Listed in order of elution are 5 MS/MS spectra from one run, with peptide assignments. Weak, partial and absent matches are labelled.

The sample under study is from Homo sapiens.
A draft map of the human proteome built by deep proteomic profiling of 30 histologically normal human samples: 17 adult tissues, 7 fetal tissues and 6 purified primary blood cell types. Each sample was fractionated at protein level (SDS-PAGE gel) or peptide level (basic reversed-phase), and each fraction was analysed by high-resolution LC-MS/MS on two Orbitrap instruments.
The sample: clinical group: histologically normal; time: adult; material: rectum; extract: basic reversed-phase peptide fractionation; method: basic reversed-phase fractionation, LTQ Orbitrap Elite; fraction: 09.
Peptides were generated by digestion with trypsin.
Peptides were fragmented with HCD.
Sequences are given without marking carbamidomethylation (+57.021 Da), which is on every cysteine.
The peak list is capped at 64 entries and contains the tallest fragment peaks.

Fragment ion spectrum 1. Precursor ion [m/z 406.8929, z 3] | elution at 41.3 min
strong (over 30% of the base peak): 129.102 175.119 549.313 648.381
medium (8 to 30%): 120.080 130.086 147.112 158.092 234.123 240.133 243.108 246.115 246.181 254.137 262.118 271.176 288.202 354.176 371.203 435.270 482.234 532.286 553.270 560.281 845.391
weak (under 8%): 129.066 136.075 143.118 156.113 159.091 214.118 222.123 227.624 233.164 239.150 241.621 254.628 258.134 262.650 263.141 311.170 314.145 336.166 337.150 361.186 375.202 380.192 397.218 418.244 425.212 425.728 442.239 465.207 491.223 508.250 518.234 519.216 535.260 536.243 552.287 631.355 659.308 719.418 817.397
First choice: QKNQAVNFLR as its M+1 isotope (65%); alternatively QKNQ[+0.9840]AVNFLR (20%)
Peak labels for the leading candidate:
  120.08 b2-H2O^2
  158.09 y1-NH3
  175.12 y1
  214.12 int(VN)
  234.12 int(NF-CO)
  239.15 b2-H2O
  240.13 b2-NH3
  241.62 b4-NH3^2
  243.11 int(NQ)
  262.12 int(NF)
  271.18 y2-NH3
  288.20 y2
  314.15 int(NQA)
  354.18 b3-NH3
  361.19 int(VNF)
  371.20 b3
  375.20 int(NFL)
  418.24 y3-NH3
  435.27 y3
  442.24 int(KNQA)
  482.23 b4-NH3
  532.29 y4-NH3
  549.31 y4
  552.29 b5-H2O
  553.27 b5-NH3
  631.36 y5-NH3
  648.38 y5
  719.42 y6

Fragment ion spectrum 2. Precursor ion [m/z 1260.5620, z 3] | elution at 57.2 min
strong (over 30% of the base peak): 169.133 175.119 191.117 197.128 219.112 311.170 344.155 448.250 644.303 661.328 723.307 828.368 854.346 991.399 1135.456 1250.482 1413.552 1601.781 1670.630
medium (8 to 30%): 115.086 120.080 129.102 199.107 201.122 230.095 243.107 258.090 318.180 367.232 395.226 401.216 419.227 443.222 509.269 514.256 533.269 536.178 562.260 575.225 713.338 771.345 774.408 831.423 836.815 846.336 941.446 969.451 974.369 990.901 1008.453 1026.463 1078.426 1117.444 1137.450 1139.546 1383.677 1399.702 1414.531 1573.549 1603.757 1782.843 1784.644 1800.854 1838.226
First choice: FAVTNQIGPVK[+42.0106]EDSDPTPGNPCYDGSHMCDTTAR (90%)
Peak labels:
  120.08 immonium F
  169.13 int(PV-CO)
  175.12 y1
  191.12 a2
  197.13 int(PV)
  199.11 int(PT)
  201.12 int(VT)
  219.11 b2
  230.10 int(PC-CO)
  243.11 int(NQ)
  258.09 int(PC)
  318.18 b3
  344.16 int(TNQ)
  367.23 int(PVK[+42.0106])
  401.22 b4-H2O
  419.23 b4
  443.22 int(VTNQ)
  448.25 y4
  533.27 b5
  536.18 int(PCYD)
  644.30 b6-NH3
  661.33 b6
  723.31 y6
  774.41 b7
  831.42 b8
  854.35 y7
  974.37 y8-NH3
  991.40 y8
  1078.43 y9
  1117.44 y10-H2O
  1135.46 y10
  1250.48 y11
  1413.55 y12
  1670.63 y14

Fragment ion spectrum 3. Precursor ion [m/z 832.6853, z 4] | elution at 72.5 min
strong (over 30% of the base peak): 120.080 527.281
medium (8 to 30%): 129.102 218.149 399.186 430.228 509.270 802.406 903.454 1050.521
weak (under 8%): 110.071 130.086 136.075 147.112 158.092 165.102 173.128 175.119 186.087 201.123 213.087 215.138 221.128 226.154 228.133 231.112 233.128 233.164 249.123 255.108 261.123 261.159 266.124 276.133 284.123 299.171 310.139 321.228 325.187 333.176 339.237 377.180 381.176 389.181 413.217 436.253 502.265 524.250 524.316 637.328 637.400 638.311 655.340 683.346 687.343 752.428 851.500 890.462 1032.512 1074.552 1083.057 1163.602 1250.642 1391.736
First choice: KPLNALDVM[+15.9949]KHQPYQLNASLFTFQPPDAK (99%)
Peak labels:
  110.07 immonium H
  120.08 immonium F
  129.10 y1-H2O
  130.09 y1-NH3
  136.08 immonium Y
  147.11 y1
  158.09 int(NA-CO)
  186.09 int(NA)
  201.12 y2-NH3
  213.09 int(PD)
  218.15 y2
  221.13 int(FT-CO)
  226.15 b2
  228.13 int(LN)
  231.11 int(FT-H2O)
  233.13 int(PY-CO)
  233.16 int(LF-CO)
  249.12 int(FT)
  261.12 int(PY)
  261.16 int(LF)
  266.12 int(HQ)
  276.13 int(FQ)
  284.12 int(PDA)
  299.17 int(LNA)
  310.14 int(PPD)
  321.23 b3-H2O
  325.19 int(PLN)
  333.18 y3
  339.24 b3
  377.18 int(TFQ)
  381.18 int(PPDA)
  389.18 int(QPY)
  430.23 y4
  436.25 b4-NH3
  502.27 int(PYQL)
  509.27 y5-H2O
  524.25 int(FTFQ)
  524.32 b5
  527.28 y5
  637.33 y6-H2O
  637.40 b6
  638.31 y6-NH3
  655.34 y6
  687.34 int(PYQLNA)
  752.43 b7
  802.41 y7
  851.50 b8
  890.46 b15^2
  903.45 y8
  1032.51 y9-H2O
  1050.52 y9
  1074.55 b19-NH3^2
  1083.06 b19^2
  1163.60 y10
  1250.64 y11
  1391.74 b12

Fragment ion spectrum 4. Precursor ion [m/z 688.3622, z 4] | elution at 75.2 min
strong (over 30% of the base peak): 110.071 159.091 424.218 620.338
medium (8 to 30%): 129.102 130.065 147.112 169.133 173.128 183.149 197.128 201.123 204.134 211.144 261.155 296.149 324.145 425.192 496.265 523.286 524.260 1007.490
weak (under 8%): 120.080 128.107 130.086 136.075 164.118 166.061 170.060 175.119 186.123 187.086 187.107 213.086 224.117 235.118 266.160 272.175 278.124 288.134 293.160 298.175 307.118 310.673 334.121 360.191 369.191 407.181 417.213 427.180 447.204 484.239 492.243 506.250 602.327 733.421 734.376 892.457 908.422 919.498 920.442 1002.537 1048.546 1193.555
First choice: VTWHPLSADEGLHKLM[+15.9949]WIPVYGGK (99%)
Peak labels:
  110.07 immonium H
  129.10 y1-H2O
  130.09 y1-NH3
  136.08 immonium Y
  147.11 y1
  159.09 immonium W
  169.13 int(PV-CO)
  173.13 a2
  183.15 int(PL-CO)
  186.12 y2-H2O
  187.11 y2-NH3
  197.13 int(PV)
  201.12 b2
  204.13 y2
  211.14 int(PL)
  235.12 int(HP)
  261.16 y3
  266.16 int(HK)
  288.13 int(TW)
  296.15 int(WH-CO)
  298.18 int(PLS)
  310.67 y6^2
  324.15 int(WH)
  334.12 int(M[+15.9949]W)
  360.19 int(PVY)
  369.19 b3-H2O
  407.18 int(TWH-H2O)
  417.21 int(PVYG)
  424.22 y4
  425.19 int(TWH)
  447.20 int(LM[+15.9949]W)
  484.24 int(PLSAD)
  496.27 a4
  506.25 b4-H2O
  523.29 y5
  524.26 b4
  620.34 y6
  733.42 y7
  892.46 b8
  919.50 y8
  1002.54 y9-CH4SO
  1007.49 b9
  1193.56 b11

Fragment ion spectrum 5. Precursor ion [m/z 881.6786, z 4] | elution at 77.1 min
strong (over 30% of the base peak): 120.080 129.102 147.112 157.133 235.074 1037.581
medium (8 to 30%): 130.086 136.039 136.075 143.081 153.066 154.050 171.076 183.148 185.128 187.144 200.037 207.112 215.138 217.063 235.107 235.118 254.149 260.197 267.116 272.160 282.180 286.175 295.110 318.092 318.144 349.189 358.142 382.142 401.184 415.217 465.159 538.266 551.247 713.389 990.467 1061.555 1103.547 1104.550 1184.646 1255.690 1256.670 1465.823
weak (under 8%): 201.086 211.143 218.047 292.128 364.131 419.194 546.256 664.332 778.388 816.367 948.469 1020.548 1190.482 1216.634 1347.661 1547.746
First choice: ALSM[+15.9949]FSDDFGSFMRPHSEPLAFPARPGGAGNIK (85%)
Peak labels:
  120.08 immonium F
  129.10 y1-H2O
  130.09 y1-NH3
  147.11 y1
  157.13 a2
  183.15 int(PL-CO)
  185.13 b2
  207.11 int(FS-CO)
  211.14 int(PL)
  217.06 int(SM[+15.9949]-H2O)
  235.07 int(SM[+15.9949])
  235.11 int(FS)
  235.12 int(PH)
  254.15 b3-H2O
  260.20 y2
  267.12 int(M[+15.9949]F-CO)
  272.16 b3
  282.18 int(PLA)
  292.13 int(FGS)
  295.11 int(M[+15.9949]F)
  318.09 int(SDD)
  364.13 int(SM[+15.9949]F-H2O)
  382.14 int(SM[+15.9949]F)
  401.18 b4-H2O
  419.19 b4
  465.16 int(FSDD)
  713.39 y8
  1020.55 y11-NH3
  1037.58 y11
  1184.65 y12
  1255.69 y13
  1465.82 y15